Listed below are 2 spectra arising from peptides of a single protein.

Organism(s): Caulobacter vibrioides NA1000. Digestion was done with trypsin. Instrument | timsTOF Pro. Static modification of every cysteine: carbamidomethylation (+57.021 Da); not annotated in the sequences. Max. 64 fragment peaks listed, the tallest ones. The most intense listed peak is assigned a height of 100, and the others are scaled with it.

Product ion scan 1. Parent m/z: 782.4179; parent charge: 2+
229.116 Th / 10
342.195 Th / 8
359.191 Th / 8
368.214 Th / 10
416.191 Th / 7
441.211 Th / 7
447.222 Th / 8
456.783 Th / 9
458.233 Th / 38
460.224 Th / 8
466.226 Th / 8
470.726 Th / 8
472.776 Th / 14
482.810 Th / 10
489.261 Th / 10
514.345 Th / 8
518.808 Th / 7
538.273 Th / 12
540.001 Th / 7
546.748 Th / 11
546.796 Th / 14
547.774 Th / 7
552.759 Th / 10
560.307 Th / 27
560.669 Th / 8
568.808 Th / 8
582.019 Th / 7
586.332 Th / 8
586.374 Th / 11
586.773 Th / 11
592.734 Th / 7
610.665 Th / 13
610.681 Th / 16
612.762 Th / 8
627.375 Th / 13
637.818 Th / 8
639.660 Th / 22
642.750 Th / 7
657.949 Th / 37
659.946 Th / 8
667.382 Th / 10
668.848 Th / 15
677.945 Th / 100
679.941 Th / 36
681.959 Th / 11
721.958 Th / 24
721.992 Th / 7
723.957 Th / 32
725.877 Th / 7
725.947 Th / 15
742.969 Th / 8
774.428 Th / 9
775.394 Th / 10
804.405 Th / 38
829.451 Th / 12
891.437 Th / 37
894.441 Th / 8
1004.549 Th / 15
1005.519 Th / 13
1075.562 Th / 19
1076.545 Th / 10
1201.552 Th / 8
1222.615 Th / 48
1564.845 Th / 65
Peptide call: DLLFALSSMKPADR
Certainty: very likely, 90%
Not ruled out: none found
Fragment annotation: 458.233 y4; 586.332 y5; 804.405 y7; 891.437 y8; 1075.562 y10; 538.273 y10 2+; 1222.615 y11; 229.116 b2; 489.261 b4; 560.307 b5; 441.211 y4-NH3; 829.451 b8-H2O; 359.191 internal ALSS

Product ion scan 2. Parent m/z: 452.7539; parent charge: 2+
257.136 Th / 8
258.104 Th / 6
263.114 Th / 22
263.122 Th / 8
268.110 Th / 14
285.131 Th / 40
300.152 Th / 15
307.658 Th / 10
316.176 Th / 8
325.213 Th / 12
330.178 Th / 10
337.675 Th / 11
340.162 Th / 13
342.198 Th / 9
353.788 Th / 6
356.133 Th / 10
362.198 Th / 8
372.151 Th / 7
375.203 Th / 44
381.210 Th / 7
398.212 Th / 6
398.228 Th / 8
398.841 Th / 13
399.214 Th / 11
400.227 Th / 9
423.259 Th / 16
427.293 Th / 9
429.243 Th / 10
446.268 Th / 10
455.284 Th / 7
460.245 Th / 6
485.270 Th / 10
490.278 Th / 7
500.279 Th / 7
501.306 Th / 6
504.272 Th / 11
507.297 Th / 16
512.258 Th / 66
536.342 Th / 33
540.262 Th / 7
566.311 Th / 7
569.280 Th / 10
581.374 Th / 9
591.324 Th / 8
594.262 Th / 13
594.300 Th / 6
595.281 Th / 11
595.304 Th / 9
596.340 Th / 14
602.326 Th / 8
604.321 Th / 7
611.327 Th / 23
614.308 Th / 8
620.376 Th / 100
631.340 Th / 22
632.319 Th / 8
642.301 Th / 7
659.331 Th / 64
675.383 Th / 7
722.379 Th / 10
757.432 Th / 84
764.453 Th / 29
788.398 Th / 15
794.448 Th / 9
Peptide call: FHLNFVK
Certainty: very likely, 95%
Not ruled out: none found
Fragment annotation: 507.297 y4; 620.376 y5; 757.432 y6; 285.131 b2; 398.212 b3; 512.258 b4; 659.331 b5; 642.301 b5-NH3; 257.136 a2; 375.203 internal LNF

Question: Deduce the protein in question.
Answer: Glycosyltransferase (CCNA_00466, A0A0H3C5G9).

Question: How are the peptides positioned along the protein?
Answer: FHLNFVK (178-184), DLLFALSSMKPADR (248-261).

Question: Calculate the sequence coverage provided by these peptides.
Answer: covered=21; length=414 residues; coverage=5%